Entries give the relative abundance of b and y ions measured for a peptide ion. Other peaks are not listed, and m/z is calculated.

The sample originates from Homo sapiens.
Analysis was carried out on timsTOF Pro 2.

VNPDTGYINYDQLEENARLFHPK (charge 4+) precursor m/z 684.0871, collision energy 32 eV
(214.119 17) = b2
(311.171 37) = b3
(381.224 22) = y3
(527.246 40) = b5
(528.293 9) = y4
(556.304 7) = y9^2
(584.267 16) = b6
(620.825 43) = y10^2
(677.367 27) = y11^2
(741.397 26) = y12^2
(747.331 35) = b7
(798.910 41) = y13^2
(860.415 27) = b8
(880.442 27) = y14^2
(937.463 100) = y15^2
(974.458 28) = b9
(994.005 18) = y16^2
(1075.537 25) = y17^2
(1111.601 20) = y9
(1137.521 7) = b10
(1154.572 29) = y19^2
(1252.548 17) = b11
(1353.727 40) = y11

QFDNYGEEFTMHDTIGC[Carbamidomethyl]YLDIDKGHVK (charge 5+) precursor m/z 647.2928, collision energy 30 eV
(276.134 53) = b2
(391.161 46) = b3
(440.262 32) = y4
(456.251 42) = y8^2
(505.204 91) = b4
(512.793 43) = y9^2
(568.357 52) = y5
(594.325 71) = y10^2
(668.267 45) = b5
(674.340 23) = y11^2
(683.383 23) = y6
(702.851 55) = y12^2
(725.289 29) = b6
(759.393 45) = y13^2
(854.332 47) = b7
(867.430 59) = y15^2
(911.495 100) = y8
(935.959 40) = y16^2
(983.374 26) = b8
(1024.579 37) = y9
(1187.642 14) = y10

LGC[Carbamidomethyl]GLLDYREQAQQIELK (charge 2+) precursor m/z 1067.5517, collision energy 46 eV
(389.239 85) = y3
(614.333 100) = b6
(758.441 83) = y6
(1177.567 67) = b10
(1405.743 66) = y11

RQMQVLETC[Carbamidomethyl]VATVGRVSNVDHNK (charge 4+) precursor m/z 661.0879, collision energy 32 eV
(398.215 23) = y3
(416.207 33) = b3
(443.234 33) = b7^2
(513.242 17) = y4
(544.266 16) = b4
(612.826 35) = y11^2
(643.334 21) = b5
(658.826 42) = b11^2
(663.350 43) = y12^2
(698.868 100) = y13^2
(748.402 39) = y14^2
(756.419 28) = b6
(787.395 27) = b14^2
(813.385 27) = y7
(828.418 32) = y15^2
(878.942 40) = y16^2
(885.461 22) = b7
(943.463 41) = y17^2
(958.496 18) = b17^2
(986.509 20) = b8
(1000.005 18) = y18^2